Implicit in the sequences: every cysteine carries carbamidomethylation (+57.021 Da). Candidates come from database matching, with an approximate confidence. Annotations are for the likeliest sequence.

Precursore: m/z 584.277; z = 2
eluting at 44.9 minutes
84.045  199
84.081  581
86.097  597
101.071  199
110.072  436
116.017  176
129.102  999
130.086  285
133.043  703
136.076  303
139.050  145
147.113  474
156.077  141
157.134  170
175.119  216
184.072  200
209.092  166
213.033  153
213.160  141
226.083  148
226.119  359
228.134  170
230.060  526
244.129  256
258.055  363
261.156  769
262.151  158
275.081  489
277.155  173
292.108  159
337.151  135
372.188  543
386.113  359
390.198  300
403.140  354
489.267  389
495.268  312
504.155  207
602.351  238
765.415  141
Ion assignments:
m/z 129.102: y1-H2O
m/z 261.156: y2
m/z 133.043: a1
m/z 86.097: imm. L/I
m/z 84.081: imm. K-NH3
m/z 372.188: y3-H2O
m/z 275.081: b2
m/z 147.113: y1
m/z 489.267: y4
m/z 258.055: b2-NH3
m/z 386.113: b3-NH3
m/z 403.140: b3
m/z 136.076: imm. Y
m/z 390.198: y3
m/z 130.086: y1-NH3
m/z 244.129: y2-NH3
m/z 602.351: y5
m/z 84.045: imm. E-H2O
m/z 101.071: imm. Q
m/z 277.155: internal-YL
m/z 765.415: y6
m/z 213.160: internal-LV
Peptide: CNQYLVENK
Est. probability: 99%
PTMs: only the fixed ones | Chemical formula: C49H78N14O17S | Monoisotopic mass: 1166.5390 Da | Explained intensity: 69% | Bonds covered: 7 of 8

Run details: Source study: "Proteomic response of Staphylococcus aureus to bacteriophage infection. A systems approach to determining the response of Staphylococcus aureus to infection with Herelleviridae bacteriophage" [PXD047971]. In terms of species, the sample is from Staphylococcus aureus. Proteins were subjected to digestion with trypsin. The instrument used was Q Exactive HF.